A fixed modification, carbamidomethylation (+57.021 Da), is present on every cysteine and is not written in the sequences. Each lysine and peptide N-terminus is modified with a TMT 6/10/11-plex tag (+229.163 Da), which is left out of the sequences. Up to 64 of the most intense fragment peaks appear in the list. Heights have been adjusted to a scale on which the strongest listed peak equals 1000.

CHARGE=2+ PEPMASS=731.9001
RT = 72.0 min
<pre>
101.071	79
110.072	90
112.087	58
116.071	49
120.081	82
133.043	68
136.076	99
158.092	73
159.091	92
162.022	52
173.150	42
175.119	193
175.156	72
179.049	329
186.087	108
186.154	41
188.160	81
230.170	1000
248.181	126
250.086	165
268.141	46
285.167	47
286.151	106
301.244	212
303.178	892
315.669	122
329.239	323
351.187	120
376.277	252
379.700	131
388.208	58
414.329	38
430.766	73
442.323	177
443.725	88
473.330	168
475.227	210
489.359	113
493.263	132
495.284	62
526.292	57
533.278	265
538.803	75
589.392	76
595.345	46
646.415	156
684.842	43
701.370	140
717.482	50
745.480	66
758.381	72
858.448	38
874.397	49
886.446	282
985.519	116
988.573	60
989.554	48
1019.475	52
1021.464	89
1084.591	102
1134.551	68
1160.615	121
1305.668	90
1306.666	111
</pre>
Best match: VIFGVQDGDQR - 99%
Calculated monoisotopic mass: 1461.7779 Da
Error: +5.3 ppm
Explained intensity: 49%
Bond coverage: 8 of 10
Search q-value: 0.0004
Measured neutral mass: 1461.786 Da
Specificity: one end was not made by the enzyme
Matched peaks: 101.07 is immonium Q | 112.09 is immonium R-NH3 | 120.08 is immonium F | 158.09 is y1-NH3 | 175.12 is y1 | 230.17 is cleaved tag | 285.17 is y2-H2O | 286.15 is y2-NH3 | 301.24 is a1 | 303.18 is y2 | 329.24 is b1 | 414.33 is a2 | 442.32 is b2 | 475.23 is y4 | 589.39 is b3 | 646.42 is b4 | 717.48 is a5 | 745.48 is b5 | 874.40 is y8 | 988.57 is b7 | 1021.46 is y9 | 1134.55 is y10 | 1160.62 is b9

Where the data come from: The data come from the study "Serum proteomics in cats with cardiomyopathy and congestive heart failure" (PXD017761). Biological source: Felis catus. Recorded for this sample: material: serum. Cleavage enzyme: trypsin. MS instrument: Q Exactive.